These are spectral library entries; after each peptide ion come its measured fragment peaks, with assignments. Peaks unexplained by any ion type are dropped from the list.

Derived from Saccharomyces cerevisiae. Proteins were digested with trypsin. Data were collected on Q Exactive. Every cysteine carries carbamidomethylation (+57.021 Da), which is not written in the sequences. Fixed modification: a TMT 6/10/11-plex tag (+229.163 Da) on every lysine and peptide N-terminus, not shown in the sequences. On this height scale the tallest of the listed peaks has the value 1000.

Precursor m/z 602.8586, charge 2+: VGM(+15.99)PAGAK
570.861 : 1000 prec-CH4SO^2 | 230.171 : 430 whole tag | 672.425 : 296 y5 | 301.244 : 281 a1 | 812.484 : 195 y7-CH4SO | 386.261 : 128 b2 | 376.276 : 122 y1 | 469.298 : 113 b3-CH4SO
329.239 : 111 b1 | 504.335 : 108 y3 | 755.464 : 47 y6-CH4SO | 447.313 : 41 y2 | 637.388 : 36 b5-CH4SO | 575.372 : 35 y4 | 533.296 : 35 b3 | 694.409 : 30 b6-CH4SO
765.446 : 28 b7-CH4SO | 876.488 : 11 y7 | 336.717 : 11 y5^2
Assignment confidence: confident, 99%

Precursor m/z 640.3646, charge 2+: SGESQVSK
230.171 : 1000 whole tag | 317.203 : 373 b1 | 718.358 : 319 b5 | 463.309 : 247 y2 | 376.276 : 208 y1 | 503.267 : 176 b3 | 289.208 : 154 a1 | 817.426 : 146 b6
777.468 : 123 y5 | 590.300 : 114 b4 | 690.364 : 112 a5 | 562.377 : 105 y3 | 963.535 : 100 y7 | 789.431 : 90 a6 | 631.361 : 78 prec-H2O^2 | 475.272 : 77 a3
904.459 : 72 b7 | 374.224 : 54 b2 | 631.855 : 52 prec-NH3^2 | 700.347 : 44 b5-H2O | 690.433 : 42 y4 | 562.302 : 29 a4 | 673.408 : 25 y4-NH3 | 886.449 : 17 b7-H2O
906.509 : 17 y6 | 572.287 : 15 b4-H2O
Assignment confidence: confident, 99%

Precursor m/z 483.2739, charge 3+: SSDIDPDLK
519.262 : 1000 b3 | 376.277 : 597 y1 | 489.361 : 464 y2 | 230.171 : 453 whole tag | 604.388 : 343 y3 | 747.374 : 333 b5 | 701.441 : 146 y4 | 632.346 : 118 b4
351.224 : 66 y4^2 | 317.203 : 63 b1 | 404.236 : 48 b2 | 586.376 : 45 y3-H2O | 959.456 : 35 b7 | 604.352 : 31 a4 | 328.115 : 21 int DPD | 289.208 : 20 a1
501.253 : 20 b3-H2O | 376.241 : 19 a2 | 326.172 : 16 int IDP | 683.431 : 15 y4-H2O | 359.250 : 15 y1-NH3 | 729.363 : 15 b5-H2O
Assignment confidence: confident, 99%

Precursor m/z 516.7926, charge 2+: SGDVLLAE
588.321 : 1000 b4 | 489.252 : 962 b3 | 701.405 : 720 b5 | 148.061 : 414 y1 | 230.171 : 312 whole tag | 219.098 : 228 y2 | 673.410 : 208 a5 | 560.325 : 106 a4
157.134 : 68 int LA-CO | 814.490 : 55 b6 | 185.129 : 50 int LA | 201.088 : 49 y2-H2O | 317.203 : 39 b1 | 786.499 : 28 a6
Assignment confidence: confident, 98%

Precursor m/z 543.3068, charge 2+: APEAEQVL
598.341 : 1000 b4 | 527.304 : 883 b3 | 727.384 : 810 b5 | 301.208 : 495 b1 | 855.443 : 299 b6 | 230.171 : 294 whole tag | 699.389 : 254 a5 | 570.347 : 167 a4
827.448 : 165 a6 | 201.088 : 151 int EA | 273.213 : 137 a1 | 240.099 : 124 int EQ-H2O | 499.309 : 112 a3 | 132.102 : 91 y1 | 231.171 : 91 y2 | 580.330 : 56 b4-H2O
298.140 : 52 int PEA | 427.184 : 51 int PEAE | 227.103 : 44 int PE | 398.261 : 39 b2 | 173.093 : 39 int EA-CO | 258.109 : 37 int EQ | 200.140 : 36 int QV-CO | 555.243 : 33 int PEAEQ
341.220 : 19 y3-H2O | 329.146 : 17 int AEQ | 837.434 : 14 b6-H2O | 709.373 : 14 b5-H2O | 228.135 : 13 int QV | 199.108 : 12 int PE-CO
Assignment confidence: confident, 99%